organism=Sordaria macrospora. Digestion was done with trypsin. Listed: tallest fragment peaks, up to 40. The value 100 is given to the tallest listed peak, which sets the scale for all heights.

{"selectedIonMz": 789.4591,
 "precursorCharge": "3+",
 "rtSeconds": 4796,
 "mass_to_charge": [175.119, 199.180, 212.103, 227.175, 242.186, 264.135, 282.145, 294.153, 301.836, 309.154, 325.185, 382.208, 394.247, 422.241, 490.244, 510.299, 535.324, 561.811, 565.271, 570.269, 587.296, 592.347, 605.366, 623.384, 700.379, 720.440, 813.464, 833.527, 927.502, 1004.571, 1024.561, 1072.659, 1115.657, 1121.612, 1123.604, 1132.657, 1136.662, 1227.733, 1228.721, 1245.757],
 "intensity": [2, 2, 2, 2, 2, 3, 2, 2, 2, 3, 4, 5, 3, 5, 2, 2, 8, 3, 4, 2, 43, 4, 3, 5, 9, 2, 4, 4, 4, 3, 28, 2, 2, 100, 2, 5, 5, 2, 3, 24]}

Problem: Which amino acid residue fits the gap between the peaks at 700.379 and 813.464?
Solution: The spacing comes out at 113.085. That corresponds to leucine or isoleucine (L/I), residue mass 113.084.

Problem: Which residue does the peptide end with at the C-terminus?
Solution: R = arginine.

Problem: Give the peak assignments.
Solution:
ion	m/z
y1 +R	175.119
y4 +PSM	490.244
y5 +P	587.296
y5(2+)	294.153
y6 +I	700.379
y7 +L	813.464
y8 +N	927.502
y9 +P	1024.561
y10 +P	1121.612
b2 +LK	242.186
b6	623.384
b7 +P	720.440
b8 +L	833.527
b11 +PTT	1132.657
b12 +L	1245.757
y5-NH3	570.269
b11-NH3	1115.657
b12-H2O	1227.733
b12-NH3	1228.721
int. LI-CO	199.180
int. PN	212.103
int. LI	227.175
int. PPS-H2O	264.135
int. PPS	282.145
int. PPN	309.154
int. QVP	325.185
int. PGQV	382.208
int. LPPN	422.241
int. PPNLI	535.324
int. PGQVPL	592.347

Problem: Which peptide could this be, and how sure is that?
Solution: LKPGQVPLPTTLPPNLIPPSMR (prob. 0.99)

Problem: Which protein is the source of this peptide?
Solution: EDE1 protein (SMACR_08160, A0A8S8ZCT8), residues 374 to 395.